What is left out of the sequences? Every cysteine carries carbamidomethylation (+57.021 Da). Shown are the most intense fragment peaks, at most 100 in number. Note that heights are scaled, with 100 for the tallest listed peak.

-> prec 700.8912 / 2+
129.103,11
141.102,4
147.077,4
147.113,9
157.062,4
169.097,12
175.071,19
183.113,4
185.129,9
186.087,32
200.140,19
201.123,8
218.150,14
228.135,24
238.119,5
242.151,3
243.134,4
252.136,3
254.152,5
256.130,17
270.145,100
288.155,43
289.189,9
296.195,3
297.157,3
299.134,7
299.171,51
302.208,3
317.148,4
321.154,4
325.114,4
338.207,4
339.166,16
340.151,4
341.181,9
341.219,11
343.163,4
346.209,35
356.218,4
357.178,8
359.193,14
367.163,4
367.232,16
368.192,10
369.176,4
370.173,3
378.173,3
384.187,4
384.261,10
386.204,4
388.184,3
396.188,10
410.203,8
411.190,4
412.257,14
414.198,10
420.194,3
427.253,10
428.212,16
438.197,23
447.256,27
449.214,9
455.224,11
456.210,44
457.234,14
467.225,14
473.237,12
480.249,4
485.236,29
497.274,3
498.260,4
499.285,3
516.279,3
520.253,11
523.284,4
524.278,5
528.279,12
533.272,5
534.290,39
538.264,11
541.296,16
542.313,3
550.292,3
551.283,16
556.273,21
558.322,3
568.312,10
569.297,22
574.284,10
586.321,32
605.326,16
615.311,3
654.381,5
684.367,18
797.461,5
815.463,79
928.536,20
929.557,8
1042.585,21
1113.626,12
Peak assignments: y1 +K 147.113, y2 +A 218.150, y3 +A 289.189, y4 +G 346.209, y5 +T 447.256, y6 +S 534.290, y7 +A 605.326, y9 +IP 815.463, y10 +L 928.536, y11 +N 1042.585, y12 +A 1113.626, b2 +SS 175.071, b3 +L 288.155, b4 +A 359.193, b5 +N 473.237, b6 +L 586.321, y1-H2O 129.103, y2-H2O 200.140, y2-NH3 201.123, y6-H2O 516.279, y8-H2O 684.367, y9-H2O 797.461, b2-H2O 157.062, b3-H2O 270.145, b4-H2O 341.181, b5-H2O 455.224, b5-NH3 456.210, b6-H2O 568.312, b6-NH3 569.297, a2 147.077, a6 558.322, int. PA-CO 141.102, int. PA 169.097, int. LA 185.129, int. AN 186.087, int. NL 228.135, int. PAS-H2O 238.119, int. PAS 256.130, int. LAN 299.171, int. ASTG 317.148, int. NLI 341.219, int. PAST 357.178, int. SLAN 386.204, int. LANL 412.257, int. PASTG 414.198, int. PASTGA 485.236
Candidate: SSLANLIPASTGAAK 99%
Modified residues: none
Formula: C60H105N17O21
Error: +0.5 ppm
Share of listed intensity explained: 70%
Backbone bonds with an ion: 12 of 14
Observed mass: 1399.768 Da
Residues whose order the peaks leave open: I7-P8

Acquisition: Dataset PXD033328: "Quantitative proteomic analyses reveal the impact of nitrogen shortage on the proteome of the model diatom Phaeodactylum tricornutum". The material is from Phaeodactylum tricornutum. The protease used was trypsin. Instrument: Q Exactive HF, HCD.